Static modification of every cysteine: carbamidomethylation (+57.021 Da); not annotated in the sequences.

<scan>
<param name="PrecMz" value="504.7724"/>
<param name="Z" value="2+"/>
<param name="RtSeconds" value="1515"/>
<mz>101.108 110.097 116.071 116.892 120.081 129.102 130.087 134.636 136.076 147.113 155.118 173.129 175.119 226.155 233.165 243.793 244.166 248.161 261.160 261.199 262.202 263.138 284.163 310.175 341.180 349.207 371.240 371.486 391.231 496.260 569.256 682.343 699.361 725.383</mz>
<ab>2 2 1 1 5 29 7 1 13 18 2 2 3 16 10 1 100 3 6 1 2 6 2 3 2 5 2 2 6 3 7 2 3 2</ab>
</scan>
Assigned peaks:
147.113 y1
310.175 y2
725.383 y6
155.118 b1
284.163 b2
699.361 b6
129.102 y1-H2O
130.087 y1-NH3
569.256 b5-NH3
682.343 b6-NH3
341.180 b6-H2O²⁺
496.260 p-NH3²⁺
101.108 Imm-K
136.076 Imm-Y
Suggested sequence: (+26)-KETSNLYK
Reliability: probable
Mods: an acetaldehyde adduct on the N-terminus
Monoisotopic mass: 1007.5288 Da
Mass error: +1.5 ppm
Intensity explained: 35%
Bond coverage: 4 of 7
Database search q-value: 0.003
Observed mass: 1007.530 Da

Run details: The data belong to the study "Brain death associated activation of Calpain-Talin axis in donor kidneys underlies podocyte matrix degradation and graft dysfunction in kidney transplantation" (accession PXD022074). The sample originates from Homo sapiens. Experimental condition: run type: fraction series; material: kidney cortex biopsy, pooled; fraction: gel slice 19. The proteins had been digested by trypsin. Which instrument? Q Exactive HF.